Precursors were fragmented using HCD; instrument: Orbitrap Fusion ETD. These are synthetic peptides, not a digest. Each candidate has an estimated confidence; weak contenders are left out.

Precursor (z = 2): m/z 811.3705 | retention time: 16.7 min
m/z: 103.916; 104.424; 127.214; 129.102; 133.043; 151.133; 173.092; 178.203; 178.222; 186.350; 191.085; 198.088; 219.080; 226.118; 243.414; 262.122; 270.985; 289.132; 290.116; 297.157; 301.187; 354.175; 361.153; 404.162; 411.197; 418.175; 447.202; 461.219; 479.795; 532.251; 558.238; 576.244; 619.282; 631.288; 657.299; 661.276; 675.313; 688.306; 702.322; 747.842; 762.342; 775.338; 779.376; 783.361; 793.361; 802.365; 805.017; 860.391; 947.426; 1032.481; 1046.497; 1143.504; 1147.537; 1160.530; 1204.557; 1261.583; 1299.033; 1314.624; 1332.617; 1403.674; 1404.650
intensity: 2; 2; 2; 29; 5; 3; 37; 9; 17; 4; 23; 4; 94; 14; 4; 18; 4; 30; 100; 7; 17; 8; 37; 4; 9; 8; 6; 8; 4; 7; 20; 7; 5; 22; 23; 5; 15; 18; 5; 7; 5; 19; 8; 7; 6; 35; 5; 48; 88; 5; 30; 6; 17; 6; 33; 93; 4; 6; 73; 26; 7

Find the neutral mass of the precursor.
Multiplying (m/z − 1.00728) by 2 gives a neutral mass of 1620.726 Da.

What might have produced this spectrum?
M(ox)AAAGGTVSGPSSAC(cam)KPG (very high)

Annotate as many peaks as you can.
{"y2": 173.09, "y3": 301.19, "y4": 461.22, "y5": 532.25, "y6": 619.28, "y9": 860.39, "y10": 947.43, "y11": 1046.50, "y12": 1147.54, "y13": 1204.56, "y14": 1261.58, "y14(2+)": 631.29, "y15": 1332.62, "y16": 1403.67, "y16(2+)": 702.32, "b2": 219.08, "b3": 290.12, "b4": 361.15, "b5": 418.18, "b7": 576.24, "b8": 675.31, "b9": 762.34, "y7-H2O": 688.31, "y15-H2O": 1314.62, "b3-CH4SO": 226.12, "b4-CH4SO": 297.16, "b5-CH4SO": 354.18, "b6-CH4SO": 411.20, "b7-H2O": 558.24, "b8-H2O": 657.30, "b14-H2O": 1143.50, "a2": 191.09, "a3": 262.12, "parent-CH4SO(2+)": 779.38, "parent-H2O(2+)": 802.37, "C(cam)K internal": 289.13, "SAC(cam)K internal": 447.20, "C(cam) immonium": 133.04}

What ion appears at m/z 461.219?
The peak at m/z 461.219 is assigned to y4, which represents the last 4 residues (CKPG), charge 1+.